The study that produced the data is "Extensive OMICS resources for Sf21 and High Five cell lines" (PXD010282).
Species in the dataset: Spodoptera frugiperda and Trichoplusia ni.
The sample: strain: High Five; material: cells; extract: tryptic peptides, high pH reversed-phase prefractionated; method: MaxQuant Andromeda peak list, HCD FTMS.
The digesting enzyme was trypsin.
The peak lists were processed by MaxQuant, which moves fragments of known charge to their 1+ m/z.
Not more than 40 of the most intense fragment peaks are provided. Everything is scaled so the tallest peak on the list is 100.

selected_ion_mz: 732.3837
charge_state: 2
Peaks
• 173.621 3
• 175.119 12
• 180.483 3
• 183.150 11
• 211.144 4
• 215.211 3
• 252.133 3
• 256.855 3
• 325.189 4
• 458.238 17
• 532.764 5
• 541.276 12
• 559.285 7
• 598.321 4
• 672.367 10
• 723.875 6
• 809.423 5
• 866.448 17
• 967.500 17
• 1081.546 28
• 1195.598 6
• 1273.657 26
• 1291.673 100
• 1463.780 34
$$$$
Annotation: 1291.673 y12 | 1081.546 y10 | 1273.657 y12-H2O | 967.500 y9 | 458.238 y4 | 866.448 y8 | 541.276 y10 2+ | 175.119 y1 | 183.150 internal PL-CO | 672.367 y6 | 559.285 y5 | 723.875 prec-NH3 2+ | 809.423 y7 | 532.764 y10-NH3 2+ | 325.189 internal PLN | 598.321 b6 | 211.144 internal PL | 252.133 b3-H2O
Match: ATPLNTGHLTPADR - 99%
PTMs: none
Calculated mass: 1462.7528 Da
Matched intensity: 85%
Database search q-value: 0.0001
Precursor neutral mass: 1462.753 Da